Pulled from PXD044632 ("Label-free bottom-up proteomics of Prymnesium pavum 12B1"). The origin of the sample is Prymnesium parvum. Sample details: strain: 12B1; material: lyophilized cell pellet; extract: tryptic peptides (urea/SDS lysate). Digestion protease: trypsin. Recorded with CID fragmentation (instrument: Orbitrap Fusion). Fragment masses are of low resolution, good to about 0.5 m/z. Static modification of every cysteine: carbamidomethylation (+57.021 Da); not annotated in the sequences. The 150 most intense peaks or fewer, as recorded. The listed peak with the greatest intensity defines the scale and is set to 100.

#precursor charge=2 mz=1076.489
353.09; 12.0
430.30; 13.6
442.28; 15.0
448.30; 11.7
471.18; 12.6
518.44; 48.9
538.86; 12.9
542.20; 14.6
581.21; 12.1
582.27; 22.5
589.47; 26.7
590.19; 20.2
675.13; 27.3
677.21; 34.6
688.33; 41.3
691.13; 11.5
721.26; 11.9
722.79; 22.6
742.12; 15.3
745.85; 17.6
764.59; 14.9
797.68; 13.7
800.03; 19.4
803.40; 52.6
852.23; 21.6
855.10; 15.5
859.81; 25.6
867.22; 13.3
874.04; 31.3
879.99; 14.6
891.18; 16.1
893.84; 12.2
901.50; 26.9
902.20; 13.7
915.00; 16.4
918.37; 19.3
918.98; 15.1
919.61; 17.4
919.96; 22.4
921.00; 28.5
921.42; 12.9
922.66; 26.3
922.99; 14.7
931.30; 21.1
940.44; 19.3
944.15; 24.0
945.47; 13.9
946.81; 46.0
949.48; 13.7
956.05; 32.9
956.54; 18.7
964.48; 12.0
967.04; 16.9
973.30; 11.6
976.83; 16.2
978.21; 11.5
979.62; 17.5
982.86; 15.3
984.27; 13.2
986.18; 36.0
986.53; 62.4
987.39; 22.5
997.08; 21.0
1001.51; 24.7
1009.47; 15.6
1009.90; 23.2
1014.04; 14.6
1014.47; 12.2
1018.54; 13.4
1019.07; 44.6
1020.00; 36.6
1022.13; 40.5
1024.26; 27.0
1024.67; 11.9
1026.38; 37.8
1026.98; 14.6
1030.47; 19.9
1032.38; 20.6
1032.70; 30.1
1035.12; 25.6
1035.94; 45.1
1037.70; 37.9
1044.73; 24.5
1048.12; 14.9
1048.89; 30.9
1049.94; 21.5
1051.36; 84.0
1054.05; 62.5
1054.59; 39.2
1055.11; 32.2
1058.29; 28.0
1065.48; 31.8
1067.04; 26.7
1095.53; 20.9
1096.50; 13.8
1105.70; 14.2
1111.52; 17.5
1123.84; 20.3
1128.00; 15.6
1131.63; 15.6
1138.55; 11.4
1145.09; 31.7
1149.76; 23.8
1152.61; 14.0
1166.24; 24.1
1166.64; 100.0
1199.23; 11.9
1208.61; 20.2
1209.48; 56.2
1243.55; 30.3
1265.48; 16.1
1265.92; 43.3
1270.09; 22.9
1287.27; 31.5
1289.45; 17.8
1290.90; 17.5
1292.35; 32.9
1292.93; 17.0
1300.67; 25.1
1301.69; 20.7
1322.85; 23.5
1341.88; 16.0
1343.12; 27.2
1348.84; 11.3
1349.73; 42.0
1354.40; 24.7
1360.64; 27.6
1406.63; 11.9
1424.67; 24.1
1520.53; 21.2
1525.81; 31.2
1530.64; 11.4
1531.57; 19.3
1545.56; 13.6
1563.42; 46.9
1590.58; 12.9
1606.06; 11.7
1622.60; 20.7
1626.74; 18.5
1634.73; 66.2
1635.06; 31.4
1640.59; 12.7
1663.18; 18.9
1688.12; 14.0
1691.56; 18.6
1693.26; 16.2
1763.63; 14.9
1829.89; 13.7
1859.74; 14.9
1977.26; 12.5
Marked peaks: 518.44 is y6 or b4 | 589.47 is y7 | 688.33 is y8 | 803.40 is y9 | 918.37 is y10 | 956.05 is y19++ | 986.53 is b9 | 987.39 is b9 isotope | 1065.48 is y11 | 1166.64 is y12 | 1265.92 is y13 | 1322.85 is y14 | 1349.73 is b12 | 1634.73 is y17 or b15
Rank 1: IQM(ox)EPNTGVTFDDVAGADGAK
Confidence: very high, 99%
Modifications: oxidation on M3; Elemental formula: C90H142N24O35S; Explained intensity: 17%; Bonds covered: 9 of 20; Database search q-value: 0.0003; Protein: AAA+ ATPase domain-containing protein (AB1Y20_018915, A0AB34JR43); Neutral mass: 2150.963 Da; Order not shown by the fragments: I1-Q2, M3-T7, A15-K21